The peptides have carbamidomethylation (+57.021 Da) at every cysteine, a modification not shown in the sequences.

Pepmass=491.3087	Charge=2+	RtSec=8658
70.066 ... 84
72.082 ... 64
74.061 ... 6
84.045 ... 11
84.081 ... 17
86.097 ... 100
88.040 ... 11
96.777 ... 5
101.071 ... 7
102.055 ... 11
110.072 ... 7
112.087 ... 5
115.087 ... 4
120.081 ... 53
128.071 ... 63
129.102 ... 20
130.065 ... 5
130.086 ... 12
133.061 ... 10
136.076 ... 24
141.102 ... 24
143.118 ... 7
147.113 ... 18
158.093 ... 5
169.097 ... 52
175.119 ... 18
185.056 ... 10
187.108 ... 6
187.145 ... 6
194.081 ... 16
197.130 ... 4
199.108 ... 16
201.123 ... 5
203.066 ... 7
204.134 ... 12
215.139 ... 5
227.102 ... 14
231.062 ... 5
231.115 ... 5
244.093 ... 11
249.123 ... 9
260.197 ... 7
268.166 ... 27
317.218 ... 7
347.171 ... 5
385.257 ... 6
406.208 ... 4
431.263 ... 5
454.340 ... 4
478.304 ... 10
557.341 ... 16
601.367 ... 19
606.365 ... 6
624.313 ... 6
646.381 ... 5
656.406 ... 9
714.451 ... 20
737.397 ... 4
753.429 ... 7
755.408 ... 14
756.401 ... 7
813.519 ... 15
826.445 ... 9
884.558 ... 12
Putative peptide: PAVLGINLGK, tentative, 50% or PAVLGLNLGK, tentative, 50%
These differ only by I and L, which have the same mass.
Observed mass: 980.603 Da
Matched peaks (best match):
70.07	immonium P
72.08	immonium V
84.08	immonium K-NH3
86.10	immonium L/I
129.10	y1-H2O
130.09	y1-NH3
141.10	a2
147.11	y1
169.10	b2
187.11	y2-NH3
204.13	y2
268.17	b3
317.22	y3
431.26	y4
601.37	y6
714.45	y7
813.52	y8
884.56	y9

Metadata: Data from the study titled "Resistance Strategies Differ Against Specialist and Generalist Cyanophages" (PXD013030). Recorded for this sample: organism: Synechococcus; treatment: cyanophage infection. The digestion used trypsin. Mass spectrometer: Q Exactive. Fragmentation method: HCD.